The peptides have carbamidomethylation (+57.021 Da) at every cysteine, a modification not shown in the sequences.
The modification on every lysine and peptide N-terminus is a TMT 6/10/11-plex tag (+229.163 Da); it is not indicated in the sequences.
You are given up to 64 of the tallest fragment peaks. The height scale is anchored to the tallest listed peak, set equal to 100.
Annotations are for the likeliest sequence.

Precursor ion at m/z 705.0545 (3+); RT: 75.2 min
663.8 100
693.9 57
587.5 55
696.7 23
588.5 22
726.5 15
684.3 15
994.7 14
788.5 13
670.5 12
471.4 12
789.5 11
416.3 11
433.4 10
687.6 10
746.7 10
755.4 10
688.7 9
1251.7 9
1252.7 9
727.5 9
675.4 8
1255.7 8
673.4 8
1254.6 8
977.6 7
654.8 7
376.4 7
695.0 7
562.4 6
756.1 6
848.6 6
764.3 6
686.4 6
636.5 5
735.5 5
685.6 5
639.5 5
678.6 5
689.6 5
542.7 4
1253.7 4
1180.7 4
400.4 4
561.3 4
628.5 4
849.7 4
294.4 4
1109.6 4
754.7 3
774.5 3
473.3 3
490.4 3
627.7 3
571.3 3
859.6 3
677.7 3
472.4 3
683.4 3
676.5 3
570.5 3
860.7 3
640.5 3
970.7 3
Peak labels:
y1 +K	376.4
y2 +N	490.4
y3 +P	587.5
y3++	294.4
y5 +SN	788.5
y6 +A	859.6
y11++	693.9
b2 +GI	400.4
b3 +A	471.4
b5 +PA	639.5
b6 +S	726.5
b8 +PM[Oxidation]	970.7
b11 +LGN	1254.6
b12++ +A	663.8
y2-NH3	473.3
y4-H2O	683.4
y3 isotope	588.5
b5 isotope	640.5
b6 isotope	727.5
Proposed peptides:
- GIAPASPM[Oxidation]LGNASNPNK - firm
Modified residues: oxidation on M8 | Monoisotopic mass: 2112.1403 Da | Intensity explained: 51% | Bonds covered: 10 of 16 | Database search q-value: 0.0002 | Taxon: Homo sapiens | Observed mass: 2112.142 Da | Order not shown by the fragments: G1-I2, P4-A5, P7-M8, L9-N11, S13-N14

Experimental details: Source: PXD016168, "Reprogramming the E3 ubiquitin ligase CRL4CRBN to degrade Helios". Species of origin: Homo sapiens. Sample conditions: run type: fraction series; strain: Jurkat; material: cells; health: T-cell acute lymphoblastic leukemia cell line; time: 4 hours; tmt channels: vehicle (DMSO) x3, ALV1 1 µM, ALV2 1 µM; fraction: 20. The proteins underwent trypsin digestion. For these measurements the instrument was Orbitrap Fusion Lumos and fragmentation was done by CID. The fragment scans are low resolution (about ±0.5 m/z).